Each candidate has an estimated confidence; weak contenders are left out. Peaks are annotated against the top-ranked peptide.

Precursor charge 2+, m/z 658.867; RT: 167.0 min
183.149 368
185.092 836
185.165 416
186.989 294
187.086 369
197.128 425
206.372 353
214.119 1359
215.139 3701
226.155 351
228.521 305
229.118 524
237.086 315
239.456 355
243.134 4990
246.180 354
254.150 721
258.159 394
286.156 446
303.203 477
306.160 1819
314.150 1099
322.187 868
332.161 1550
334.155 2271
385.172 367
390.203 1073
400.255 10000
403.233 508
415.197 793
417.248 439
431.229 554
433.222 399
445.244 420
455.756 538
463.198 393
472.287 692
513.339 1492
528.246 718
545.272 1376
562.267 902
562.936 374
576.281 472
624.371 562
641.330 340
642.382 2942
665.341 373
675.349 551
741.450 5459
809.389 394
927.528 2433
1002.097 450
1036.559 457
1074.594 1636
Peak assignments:
y2: 246.180
y3: 303.203
y4: 400.255
y5: 513.339
y6: 642.382
y7: 741.450
y8: 927.528
y9: 1074.594
b2: 243.134
b3: 390.203
b4: 576.281
b5: 675.349
y6-H2O: 624.371
y8-NH3^2: 455.756
a2: 215.139
internal VE: 229.118
internal PGV: 254.150
internal WV-CO: 258.159
internal WV: 286.156
internal FW-CO: 306.160
internal FW: 334.155
internal WVE: 415.197
internal FWV: 433.222
internal EFW: 463.198
internal EFWV: 562.267
Candidates, best first: {"LEFWVEIPGVK": 0.99}
PTMs: none
Monoisotopic mass: 1315.7176 Da
Intensity explained: 73%
Bond coverage: 8 of 10
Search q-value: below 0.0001
From protein: Uncharacterized protein (CT1711, Q8KBS2)
Residues: 44-54
Precursor neutral mass: 1315.719 Da

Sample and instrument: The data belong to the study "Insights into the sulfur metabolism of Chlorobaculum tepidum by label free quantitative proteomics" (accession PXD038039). Origin (species): Chlorobaculum tepidum TLS. Sample conditions: material: whole cell lysate; time: 40 hours post incubation. The enzyme used for digestion was trypsin. For these spectra the fragmentation method was HCD.